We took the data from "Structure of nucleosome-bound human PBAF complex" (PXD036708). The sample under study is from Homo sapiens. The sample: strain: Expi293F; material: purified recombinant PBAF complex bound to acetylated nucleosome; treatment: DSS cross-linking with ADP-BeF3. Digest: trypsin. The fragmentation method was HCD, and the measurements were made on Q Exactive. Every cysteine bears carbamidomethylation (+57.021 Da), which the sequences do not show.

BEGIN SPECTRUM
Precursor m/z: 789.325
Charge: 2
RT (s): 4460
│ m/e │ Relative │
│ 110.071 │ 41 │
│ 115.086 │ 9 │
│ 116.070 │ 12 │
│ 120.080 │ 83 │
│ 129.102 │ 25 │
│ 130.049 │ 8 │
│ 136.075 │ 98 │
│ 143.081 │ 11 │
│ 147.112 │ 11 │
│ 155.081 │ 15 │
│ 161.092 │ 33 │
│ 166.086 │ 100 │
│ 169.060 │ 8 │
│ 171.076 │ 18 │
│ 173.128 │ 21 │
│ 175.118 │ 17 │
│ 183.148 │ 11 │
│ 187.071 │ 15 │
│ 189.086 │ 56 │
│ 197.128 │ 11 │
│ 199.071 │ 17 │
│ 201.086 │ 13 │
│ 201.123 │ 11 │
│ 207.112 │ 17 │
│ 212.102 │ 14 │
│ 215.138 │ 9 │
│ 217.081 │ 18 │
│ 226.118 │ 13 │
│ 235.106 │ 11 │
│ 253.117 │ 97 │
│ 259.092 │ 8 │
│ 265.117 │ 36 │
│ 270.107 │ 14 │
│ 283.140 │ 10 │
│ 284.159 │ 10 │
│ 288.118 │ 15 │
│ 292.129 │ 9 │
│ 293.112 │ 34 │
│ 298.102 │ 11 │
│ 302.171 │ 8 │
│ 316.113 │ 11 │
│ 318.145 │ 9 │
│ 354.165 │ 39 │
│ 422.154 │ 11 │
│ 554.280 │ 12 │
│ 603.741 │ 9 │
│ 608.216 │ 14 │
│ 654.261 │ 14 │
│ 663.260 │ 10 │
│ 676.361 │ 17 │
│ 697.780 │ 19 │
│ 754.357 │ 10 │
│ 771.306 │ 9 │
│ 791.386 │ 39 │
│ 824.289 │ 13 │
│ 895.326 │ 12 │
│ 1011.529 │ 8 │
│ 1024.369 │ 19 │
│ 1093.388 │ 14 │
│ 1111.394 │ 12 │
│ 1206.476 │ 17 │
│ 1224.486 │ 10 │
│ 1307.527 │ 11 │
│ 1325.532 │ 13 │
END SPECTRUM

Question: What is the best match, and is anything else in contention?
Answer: YEEGESEAESITSF [99%]

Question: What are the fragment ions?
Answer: 166.09 [y1] | 253.12 [y2] | 354.17 [y3] | 554.28 [y5] | 754.36 [y7] | 293.11 [b2] | 422.15 [b3] | 608.22 [b5] | 824.29 [b7] | 895.33 [b8] | 1024.37 [b9] | 1111.39 [b10] | 1224.49 [b11] | 1325.53 [b12] | 235.11 [y2-18] | 1093.39 [b10-18] | 1206.48 [b11-18] | 1307.53 [b12-18] | 265.12 [a2] | 161.09 [TS-28 internal] | 169.06 [EG-18 internal] | 171.08 [TS-18 internal] | 173.13 [SI-28 internal] | 187.07 [EG internal] | 189.09 [TS internal] | 197.13 [IT-18 internal] | 199.07 [ES-18 internal] | 201.09 [EA internal] | 201.12 [SI internal] | 215.14 [IT internal] | 217.08 [ES internal] | 259.09 [EE internal] | 270.11 [SEA-18 internal] | 284.16 [SIT-18 internal] | 288.12 [SEA internal] | 298.10 [EEG-18 internal] | 302.17 [SIT internal] | 316.11 [EEG internal] | 120.08 [Imm-F] | 136.08 [Imm-Y]